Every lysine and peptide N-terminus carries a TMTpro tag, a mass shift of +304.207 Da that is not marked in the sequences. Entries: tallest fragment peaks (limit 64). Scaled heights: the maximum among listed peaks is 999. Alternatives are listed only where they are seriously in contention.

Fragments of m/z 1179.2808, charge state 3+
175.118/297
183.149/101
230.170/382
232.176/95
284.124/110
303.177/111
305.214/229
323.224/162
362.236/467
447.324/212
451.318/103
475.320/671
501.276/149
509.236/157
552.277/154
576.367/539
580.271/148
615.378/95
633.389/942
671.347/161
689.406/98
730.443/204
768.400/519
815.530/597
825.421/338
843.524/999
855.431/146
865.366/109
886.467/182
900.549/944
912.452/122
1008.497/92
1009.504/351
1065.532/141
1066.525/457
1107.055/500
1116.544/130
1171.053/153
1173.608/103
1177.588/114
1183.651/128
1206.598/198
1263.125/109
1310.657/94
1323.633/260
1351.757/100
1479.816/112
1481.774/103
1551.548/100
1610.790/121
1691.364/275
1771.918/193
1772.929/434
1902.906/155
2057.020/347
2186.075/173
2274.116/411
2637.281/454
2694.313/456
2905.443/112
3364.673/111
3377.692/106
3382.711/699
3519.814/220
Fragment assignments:
175.118  y1 +R
303.177  y3 +GA
501.276  y5 +PT
671.347  y7 +P[Oxidation]G
768.400  y8 +P
825.421  y9 +G
912.452  y10 +S
1771.918  y16
886.467  y16(2+)
2057.020  y19 +P[Oxidation]GD
362.236  b1 +G
475.320  b2 +L
576.367  b3 +T
633.389  b4 +G
730.443  b5 +P
843.524  b6 +I
900.549  b7 +G
1351.757  b12
1479.816  b14 +GA
615.378  b4-18
447.324  a2
815.530  a6
1173.608  parent-17(3+)
284.124  int. GP[Oxidation]P[Oxidation]
509.236  int. P[Oxidation]P[Oxidation]GPAG
305.214  whole tag
Best hit: GLTGPIGP[Oxidation]P[Oxidation]GPAGAP[Oxidation]GDKGEAGP[Oxidation]SGPP[Oxidation]GPTGAR (50%) or GLTGPIGP[Oxidation]P[Oxidation]GP[Oxidation]AGAP[Oxidation]GDKGEAGPSGPP[Oxidation]GPTGAR (20%) or other (30%)

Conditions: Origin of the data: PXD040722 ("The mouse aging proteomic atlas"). The sample was sourced from Mus musculus. The digestion used trypsin. Acquisition instrument: Orbitrap Fusion Lumos.